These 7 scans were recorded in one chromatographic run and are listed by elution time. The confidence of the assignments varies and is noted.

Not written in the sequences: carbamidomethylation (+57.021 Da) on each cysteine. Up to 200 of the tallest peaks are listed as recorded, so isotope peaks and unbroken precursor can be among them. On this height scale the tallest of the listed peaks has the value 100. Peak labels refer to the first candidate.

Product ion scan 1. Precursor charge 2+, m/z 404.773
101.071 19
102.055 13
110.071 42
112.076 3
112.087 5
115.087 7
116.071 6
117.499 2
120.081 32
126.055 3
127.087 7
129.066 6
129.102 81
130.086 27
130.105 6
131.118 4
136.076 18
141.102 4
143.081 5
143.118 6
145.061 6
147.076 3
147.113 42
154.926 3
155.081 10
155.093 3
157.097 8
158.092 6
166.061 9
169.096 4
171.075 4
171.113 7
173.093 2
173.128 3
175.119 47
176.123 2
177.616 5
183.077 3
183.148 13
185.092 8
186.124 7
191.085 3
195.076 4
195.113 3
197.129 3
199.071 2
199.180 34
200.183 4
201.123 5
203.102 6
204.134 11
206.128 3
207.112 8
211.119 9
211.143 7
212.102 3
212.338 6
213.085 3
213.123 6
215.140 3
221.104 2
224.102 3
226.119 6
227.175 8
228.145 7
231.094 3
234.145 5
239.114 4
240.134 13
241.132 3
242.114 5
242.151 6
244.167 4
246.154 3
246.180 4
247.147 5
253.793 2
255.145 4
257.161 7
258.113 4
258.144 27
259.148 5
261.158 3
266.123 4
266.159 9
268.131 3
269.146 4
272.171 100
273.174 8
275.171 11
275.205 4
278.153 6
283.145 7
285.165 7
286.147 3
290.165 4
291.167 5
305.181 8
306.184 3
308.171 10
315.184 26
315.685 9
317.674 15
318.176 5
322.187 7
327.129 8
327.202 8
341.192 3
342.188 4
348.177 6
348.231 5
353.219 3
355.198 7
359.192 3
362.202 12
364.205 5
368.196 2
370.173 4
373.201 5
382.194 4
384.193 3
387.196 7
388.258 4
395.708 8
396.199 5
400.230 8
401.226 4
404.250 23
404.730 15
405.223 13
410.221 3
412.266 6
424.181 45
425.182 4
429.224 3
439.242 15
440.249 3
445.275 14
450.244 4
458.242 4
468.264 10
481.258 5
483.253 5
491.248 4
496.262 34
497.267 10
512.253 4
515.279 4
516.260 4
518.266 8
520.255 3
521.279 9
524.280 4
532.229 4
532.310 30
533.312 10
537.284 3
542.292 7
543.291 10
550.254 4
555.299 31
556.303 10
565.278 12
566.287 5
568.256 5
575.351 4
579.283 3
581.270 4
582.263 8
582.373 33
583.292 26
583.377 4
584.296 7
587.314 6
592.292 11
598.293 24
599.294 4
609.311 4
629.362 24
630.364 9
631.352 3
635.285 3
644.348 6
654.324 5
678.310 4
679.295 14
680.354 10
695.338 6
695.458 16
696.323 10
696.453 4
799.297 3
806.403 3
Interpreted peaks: y1 147.113 | y2 275.205 | y3 412.266 | y5 582.373 | y6 695.458 | y6++ 348.231 | b2 227.175 | y1-H2O 129.102 | y1-NH3 130.086 | a2 199.180 | immonium H 110.071 | y1-H2O isotope 130.105 | a2 isotope 200.183 | y5 isotope 583.377
Top candidate: ILGIHKK
Posterior probability: 40%
Lower-ranked matches: something else (confidence 60%)
Apparently also in the isolation window: ARGPGGSPSGLQK, 3+, precursor 404.55. Ions: b2 228.145 | y2 275.171 | b3 285.165 | y3 388.258 | b5 439.242 | y4 445.275 | b6 496.262 | y5 532.310 | b7 583.292 | y6 629.362

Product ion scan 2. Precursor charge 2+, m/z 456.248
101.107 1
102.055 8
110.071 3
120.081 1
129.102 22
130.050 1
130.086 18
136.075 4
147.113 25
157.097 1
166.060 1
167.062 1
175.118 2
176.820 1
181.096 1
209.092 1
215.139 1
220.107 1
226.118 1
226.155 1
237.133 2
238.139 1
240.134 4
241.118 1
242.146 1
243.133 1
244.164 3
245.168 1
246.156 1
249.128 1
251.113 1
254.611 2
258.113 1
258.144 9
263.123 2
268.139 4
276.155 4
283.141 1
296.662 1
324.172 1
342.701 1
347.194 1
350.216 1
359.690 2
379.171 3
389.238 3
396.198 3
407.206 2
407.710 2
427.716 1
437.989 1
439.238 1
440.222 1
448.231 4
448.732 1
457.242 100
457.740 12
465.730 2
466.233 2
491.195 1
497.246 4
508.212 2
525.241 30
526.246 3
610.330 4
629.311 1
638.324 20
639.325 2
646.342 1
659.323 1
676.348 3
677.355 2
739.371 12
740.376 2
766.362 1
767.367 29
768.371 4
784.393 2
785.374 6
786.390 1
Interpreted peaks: none
Top candidate: not identified

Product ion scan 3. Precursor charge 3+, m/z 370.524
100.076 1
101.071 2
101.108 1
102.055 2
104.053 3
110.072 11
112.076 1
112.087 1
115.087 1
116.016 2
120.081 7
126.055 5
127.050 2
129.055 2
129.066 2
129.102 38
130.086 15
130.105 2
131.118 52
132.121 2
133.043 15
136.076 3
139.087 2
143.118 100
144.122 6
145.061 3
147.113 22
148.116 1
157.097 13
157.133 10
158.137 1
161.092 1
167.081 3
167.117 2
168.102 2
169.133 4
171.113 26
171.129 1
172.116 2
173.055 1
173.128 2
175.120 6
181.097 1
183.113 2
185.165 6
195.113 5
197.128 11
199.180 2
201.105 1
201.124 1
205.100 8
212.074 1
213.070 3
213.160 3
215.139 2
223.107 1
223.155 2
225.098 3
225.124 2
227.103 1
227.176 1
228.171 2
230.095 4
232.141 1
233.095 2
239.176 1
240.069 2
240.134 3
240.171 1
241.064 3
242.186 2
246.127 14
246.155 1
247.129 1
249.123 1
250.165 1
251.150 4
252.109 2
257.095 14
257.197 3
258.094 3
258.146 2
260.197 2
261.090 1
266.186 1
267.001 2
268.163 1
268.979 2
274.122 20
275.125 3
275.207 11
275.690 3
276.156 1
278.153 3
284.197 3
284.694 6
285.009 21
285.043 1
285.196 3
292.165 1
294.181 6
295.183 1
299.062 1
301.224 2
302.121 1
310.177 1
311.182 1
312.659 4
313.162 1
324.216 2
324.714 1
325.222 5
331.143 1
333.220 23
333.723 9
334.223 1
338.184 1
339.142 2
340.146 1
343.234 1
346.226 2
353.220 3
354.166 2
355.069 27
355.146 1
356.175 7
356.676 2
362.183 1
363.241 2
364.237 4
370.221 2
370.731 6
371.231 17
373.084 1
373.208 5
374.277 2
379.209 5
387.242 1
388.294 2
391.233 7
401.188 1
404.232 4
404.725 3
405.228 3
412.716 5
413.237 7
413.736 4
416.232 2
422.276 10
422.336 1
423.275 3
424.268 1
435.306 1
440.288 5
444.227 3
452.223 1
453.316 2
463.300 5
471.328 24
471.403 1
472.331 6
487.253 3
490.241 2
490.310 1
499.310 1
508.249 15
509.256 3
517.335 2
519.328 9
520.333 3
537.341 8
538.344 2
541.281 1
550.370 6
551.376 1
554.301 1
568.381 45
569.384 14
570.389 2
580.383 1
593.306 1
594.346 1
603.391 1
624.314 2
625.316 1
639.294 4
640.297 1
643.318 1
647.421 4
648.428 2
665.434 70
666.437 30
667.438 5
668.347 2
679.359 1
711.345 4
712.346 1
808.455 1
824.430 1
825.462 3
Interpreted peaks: none
Top candidate: no reliable match
Part of the spectrum fits: AVLCPPPVKK, 3+, precursor 370.22. Ions: y1 147.113 | b2 171.113 | y2 275.207 | b3 284.197 | y3 374.277 | b4 444.227 | y4 471.328 | b5 541.281 | y5 568.381 | y6 665.434 | y7 825.462

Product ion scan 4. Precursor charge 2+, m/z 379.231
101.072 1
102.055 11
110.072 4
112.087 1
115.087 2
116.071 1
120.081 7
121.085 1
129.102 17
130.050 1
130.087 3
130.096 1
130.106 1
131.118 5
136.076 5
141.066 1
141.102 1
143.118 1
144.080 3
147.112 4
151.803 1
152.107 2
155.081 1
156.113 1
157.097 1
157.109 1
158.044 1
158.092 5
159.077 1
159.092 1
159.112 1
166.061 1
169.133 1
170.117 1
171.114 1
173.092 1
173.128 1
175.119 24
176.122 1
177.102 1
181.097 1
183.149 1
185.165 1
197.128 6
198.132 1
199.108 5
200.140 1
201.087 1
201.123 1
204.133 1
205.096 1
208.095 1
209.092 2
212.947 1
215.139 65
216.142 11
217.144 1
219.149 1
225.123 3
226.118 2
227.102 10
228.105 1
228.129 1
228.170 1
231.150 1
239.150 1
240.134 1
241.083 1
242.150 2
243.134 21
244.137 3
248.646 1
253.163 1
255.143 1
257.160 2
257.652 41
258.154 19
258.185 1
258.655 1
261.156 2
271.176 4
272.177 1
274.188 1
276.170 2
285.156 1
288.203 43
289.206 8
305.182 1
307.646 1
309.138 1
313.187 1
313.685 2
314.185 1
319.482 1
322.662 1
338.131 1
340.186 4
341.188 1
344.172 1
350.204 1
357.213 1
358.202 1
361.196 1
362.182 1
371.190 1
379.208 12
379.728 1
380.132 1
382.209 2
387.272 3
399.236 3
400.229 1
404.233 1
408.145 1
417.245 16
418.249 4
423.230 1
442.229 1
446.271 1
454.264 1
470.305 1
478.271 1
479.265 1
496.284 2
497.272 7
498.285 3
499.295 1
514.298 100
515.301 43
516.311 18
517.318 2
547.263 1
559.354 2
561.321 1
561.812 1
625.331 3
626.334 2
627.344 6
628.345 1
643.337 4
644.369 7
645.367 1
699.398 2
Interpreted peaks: y1 175.119 | y2 288.203 | y3 387.272 | y4 516.311 | b2 171.114 | b3 242.150 | b4 371.190 | y1-H2O 157.109 | y1-NH3 158.092 | y2-NH3 271.176 | a2 143.118 | immonium E 102.055 | immonium R-NH3 112.087 | y1 isotope 176.122 | y2-NH3 isotope 272.177 | y2 isotope 289.206 | y4 isotope 517.318
Top candidate: GLAEVLR
Posterior probability: 30%
Lower-ranked matches: AAVELVR (confidence 5%); something else (confidence 65%)
More than one sequence is compatible with the scan.

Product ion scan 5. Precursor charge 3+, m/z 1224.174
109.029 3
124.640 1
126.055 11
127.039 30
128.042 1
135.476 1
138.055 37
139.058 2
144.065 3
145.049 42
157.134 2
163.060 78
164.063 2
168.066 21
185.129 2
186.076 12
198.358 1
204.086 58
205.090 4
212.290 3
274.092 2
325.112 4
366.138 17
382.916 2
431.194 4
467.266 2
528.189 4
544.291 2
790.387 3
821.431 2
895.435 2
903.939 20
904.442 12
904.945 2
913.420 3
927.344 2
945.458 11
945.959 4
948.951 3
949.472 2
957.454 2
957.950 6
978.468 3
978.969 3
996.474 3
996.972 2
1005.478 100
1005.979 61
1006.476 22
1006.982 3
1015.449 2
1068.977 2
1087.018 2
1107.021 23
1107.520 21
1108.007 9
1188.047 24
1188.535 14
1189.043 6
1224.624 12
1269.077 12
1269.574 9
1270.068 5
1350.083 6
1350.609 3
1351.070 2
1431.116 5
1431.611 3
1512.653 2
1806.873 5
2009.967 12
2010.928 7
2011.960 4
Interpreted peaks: none
Top candidate: none found

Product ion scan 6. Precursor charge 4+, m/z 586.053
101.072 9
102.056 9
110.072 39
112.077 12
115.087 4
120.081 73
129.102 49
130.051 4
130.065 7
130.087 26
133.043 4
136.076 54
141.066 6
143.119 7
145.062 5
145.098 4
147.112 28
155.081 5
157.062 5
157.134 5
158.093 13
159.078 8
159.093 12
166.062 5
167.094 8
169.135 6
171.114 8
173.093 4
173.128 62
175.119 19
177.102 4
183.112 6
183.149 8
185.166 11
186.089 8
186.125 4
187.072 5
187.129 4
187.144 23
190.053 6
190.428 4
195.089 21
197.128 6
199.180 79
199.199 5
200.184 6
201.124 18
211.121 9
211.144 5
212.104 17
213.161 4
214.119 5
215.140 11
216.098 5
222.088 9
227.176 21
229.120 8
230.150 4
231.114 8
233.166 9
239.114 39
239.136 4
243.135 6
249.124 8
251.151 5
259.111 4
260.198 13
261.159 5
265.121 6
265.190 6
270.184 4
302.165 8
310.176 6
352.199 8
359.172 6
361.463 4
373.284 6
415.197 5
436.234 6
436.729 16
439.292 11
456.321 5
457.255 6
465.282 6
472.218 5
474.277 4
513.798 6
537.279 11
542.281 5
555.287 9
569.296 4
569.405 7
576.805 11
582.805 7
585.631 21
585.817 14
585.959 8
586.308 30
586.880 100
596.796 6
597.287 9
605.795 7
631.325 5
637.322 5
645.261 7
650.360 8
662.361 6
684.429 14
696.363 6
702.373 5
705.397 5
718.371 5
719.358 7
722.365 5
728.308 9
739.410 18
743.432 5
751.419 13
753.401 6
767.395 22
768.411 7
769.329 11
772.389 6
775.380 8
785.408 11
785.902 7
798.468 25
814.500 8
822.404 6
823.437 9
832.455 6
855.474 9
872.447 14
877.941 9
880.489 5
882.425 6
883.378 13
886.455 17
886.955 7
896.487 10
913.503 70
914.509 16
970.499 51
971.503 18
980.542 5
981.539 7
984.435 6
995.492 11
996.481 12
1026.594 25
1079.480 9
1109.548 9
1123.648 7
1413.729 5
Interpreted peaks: none
Top candidate: unknown

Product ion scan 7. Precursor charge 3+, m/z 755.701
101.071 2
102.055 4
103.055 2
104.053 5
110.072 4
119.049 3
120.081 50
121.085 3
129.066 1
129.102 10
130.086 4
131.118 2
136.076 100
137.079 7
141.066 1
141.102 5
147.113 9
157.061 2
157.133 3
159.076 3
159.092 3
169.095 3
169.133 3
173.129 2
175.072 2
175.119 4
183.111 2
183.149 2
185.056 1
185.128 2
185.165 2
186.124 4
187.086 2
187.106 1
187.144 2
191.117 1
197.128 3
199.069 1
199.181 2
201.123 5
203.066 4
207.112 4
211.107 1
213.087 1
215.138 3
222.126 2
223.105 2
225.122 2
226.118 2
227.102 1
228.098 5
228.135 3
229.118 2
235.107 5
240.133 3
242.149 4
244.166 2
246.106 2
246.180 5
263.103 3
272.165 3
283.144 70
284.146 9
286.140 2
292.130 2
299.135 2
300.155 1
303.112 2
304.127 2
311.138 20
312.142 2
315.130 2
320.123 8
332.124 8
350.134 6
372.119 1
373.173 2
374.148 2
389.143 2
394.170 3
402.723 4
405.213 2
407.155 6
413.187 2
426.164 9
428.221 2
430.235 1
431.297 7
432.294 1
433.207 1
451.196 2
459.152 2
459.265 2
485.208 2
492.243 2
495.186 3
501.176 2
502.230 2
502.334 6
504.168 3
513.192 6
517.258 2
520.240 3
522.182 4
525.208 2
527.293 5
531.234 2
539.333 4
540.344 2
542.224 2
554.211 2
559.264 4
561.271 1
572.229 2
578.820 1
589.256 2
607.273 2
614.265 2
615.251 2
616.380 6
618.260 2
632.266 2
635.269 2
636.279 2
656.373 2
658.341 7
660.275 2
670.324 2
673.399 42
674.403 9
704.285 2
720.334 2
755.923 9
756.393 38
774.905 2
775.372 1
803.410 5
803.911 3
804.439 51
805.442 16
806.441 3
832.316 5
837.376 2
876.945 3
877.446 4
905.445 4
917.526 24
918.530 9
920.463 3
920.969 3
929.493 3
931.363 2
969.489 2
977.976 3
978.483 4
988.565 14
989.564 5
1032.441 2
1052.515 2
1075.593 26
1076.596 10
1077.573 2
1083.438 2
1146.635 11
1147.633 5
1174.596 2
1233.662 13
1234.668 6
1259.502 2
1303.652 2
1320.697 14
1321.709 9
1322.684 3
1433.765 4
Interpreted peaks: none
Top candidate: no confident match

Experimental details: Source species: Mus musculus. Sample conditions: genotype: wild type; material: spleen; extract: integral membrane fraction (carbonate-extracted); time: adult. Protease used: trypsin.